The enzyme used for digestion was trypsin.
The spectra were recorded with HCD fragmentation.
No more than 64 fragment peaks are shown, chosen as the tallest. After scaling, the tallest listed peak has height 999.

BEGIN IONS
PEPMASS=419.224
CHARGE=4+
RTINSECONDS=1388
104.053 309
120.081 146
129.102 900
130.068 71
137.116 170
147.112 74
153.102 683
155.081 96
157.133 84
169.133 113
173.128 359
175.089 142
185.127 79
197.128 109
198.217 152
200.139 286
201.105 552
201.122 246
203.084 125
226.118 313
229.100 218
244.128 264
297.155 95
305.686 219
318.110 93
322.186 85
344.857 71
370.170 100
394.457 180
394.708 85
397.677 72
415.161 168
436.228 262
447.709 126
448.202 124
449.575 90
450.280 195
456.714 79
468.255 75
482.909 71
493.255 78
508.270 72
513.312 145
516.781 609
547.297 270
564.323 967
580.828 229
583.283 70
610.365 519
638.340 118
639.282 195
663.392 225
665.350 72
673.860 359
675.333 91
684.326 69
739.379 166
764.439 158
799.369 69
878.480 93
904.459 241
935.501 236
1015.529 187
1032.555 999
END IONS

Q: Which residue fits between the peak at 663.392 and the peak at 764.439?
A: Here the gap is 101.047, a match for threonine (T) with its residue mass of 101.048.

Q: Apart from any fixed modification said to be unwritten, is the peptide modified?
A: Modifications to report: none.

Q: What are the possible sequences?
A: VPMADKPGNTVNFRK (firm, 99%)

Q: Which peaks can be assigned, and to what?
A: 104.05 immonium M | 120.08 immonium F | 129.10 y1-H2O+ | 147.11 y1+ | 155.08 PG internal | 169.13 a2+ | 173.13 TV-CO internal | 175.09 MA-CO internal | 197.13 b2+ | 201.11 PM-CO internal | 201.12 TV internal | 203.08 MA internal | 229.10 PM internal | 244.13 DK internal | 318.11 MAD internal | 344.86 y9+++ | 370.17 PGNT internal | 394.46 y14++++ | 394.71 y14++++ 13C | 415.16 PMAD internal | 449.58 y12+++ | 450.28 y3+ | 468.26 y8++ | 493.26 y13+++ | 508.27 y9-NH3++ | 516.78 y9++ | 547.30 y4-NH3+ | 564.32 y4+ | 580.83 y10++ | 583.28 PGNTVN internal | 638.34 y11++ | 663.39 y5+ | 665.35 y12-NH3++ | 673.86 y12++ | 739.38 b7+ | 764.44 y6+ | 878.48 y7+ | 935.50 y8+ | 1015.53 y9-NH3+ | 1032.56 y9+